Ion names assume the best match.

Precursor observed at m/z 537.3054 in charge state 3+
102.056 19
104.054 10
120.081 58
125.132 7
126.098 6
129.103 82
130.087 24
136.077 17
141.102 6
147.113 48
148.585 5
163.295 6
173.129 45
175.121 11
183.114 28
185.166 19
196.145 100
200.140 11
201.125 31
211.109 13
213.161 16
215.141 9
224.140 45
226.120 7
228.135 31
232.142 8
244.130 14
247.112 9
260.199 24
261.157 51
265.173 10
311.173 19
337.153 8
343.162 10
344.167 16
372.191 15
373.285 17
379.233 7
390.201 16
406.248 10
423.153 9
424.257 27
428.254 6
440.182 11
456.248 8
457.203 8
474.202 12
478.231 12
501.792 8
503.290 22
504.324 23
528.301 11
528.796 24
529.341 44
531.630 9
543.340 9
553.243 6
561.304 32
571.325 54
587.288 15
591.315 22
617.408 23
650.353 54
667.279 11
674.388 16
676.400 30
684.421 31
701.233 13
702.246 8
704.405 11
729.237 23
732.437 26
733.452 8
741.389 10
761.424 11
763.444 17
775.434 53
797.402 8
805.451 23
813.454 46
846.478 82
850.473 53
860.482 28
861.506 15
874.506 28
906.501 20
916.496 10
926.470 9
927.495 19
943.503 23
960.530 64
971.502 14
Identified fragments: 102.06 immonium E, 120.08 immonium F, 129.10 y1-H2O, 130.09 y1-NH3, 136.08 immonium Y, 147.11 y1, 260.20 y2, 265.17 y5²⁺, 478.23 b4, 501.79 y9-NH3²⁺, 529.34 y5, 531.63 prec-NH3³⁺, 591.32 b5, 676.40 y6, 704.41 b6, 805.45 b7, 906.50 y8, 916.50 b8-H2O
Candidate sequences:
* YKGEILTEFPATLK: 0.90
Formula: C76H120N16O22
Calculated mass: 1608.8763 Da
Intensity explained: 23%
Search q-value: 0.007
Source protein: Adenylosuccinate synthetase (purA, A0A1M6D4E7)

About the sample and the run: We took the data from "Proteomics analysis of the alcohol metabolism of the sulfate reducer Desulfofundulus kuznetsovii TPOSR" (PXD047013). Sample: Desulfofundulus sp. TPOSR. Experimental condition: strain: TPOSR (DSM 110707); genome: GCF_011393055.1; material: cells; treatment: lactate (20 mM) as electron donor; time: mid-exponential phase. Proteolytic enzyme: trypsin. Precursors were fragmented using HCD; instrument: Orbitrap Exploris 480.